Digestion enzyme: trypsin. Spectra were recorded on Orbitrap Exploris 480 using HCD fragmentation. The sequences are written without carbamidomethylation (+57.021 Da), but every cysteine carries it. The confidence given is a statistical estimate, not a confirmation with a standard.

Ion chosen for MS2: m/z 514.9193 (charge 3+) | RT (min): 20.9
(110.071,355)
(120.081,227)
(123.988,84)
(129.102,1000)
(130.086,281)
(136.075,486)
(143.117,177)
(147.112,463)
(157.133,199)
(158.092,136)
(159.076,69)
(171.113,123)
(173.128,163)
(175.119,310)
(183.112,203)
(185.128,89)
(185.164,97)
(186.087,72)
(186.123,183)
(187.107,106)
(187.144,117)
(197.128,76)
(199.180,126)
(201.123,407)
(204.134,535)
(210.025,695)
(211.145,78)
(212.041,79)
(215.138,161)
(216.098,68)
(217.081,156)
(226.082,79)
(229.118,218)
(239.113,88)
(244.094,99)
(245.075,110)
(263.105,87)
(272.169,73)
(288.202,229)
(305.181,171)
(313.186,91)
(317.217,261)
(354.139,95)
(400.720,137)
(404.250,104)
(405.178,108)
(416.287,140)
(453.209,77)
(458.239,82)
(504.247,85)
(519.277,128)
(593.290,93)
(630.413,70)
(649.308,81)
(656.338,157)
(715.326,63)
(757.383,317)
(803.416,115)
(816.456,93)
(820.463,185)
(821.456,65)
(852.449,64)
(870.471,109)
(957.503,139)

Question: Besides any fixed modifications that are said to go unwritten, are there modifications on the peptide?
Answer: Modifications to report: none.

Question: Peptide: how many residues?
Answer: Residue count: 14.

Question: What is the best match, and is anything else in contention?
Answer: LDENNSITHDVTGK (confidence 0.99)

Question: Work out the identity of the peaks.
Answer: 129.102 y1-H2O | 204.134 y2 | 147.112 y1 | 201.123 a2 | 110.071 imm(H) | 757.383 y7 | 130.086 y1-NH3 | 229.118 b2 | 186.123 y2-H2O | 305.181 y3 | 656.338 y6 | 957.503 y9 | 519.277 y5 | 870.471 y8 | 187.107 y2-NH3 | 404.250 y4 | 354.139 internal THD | 593.290 y11²⁺ | 649.308 y12-NH3²⁺ | 453.209 internal THDV | 852.449 y8-H2O | 715.326 y13²⁺

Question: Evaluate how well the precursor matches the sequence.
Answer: The theoretical m/z is 514.9180, which gives an error of +2.5 ppm.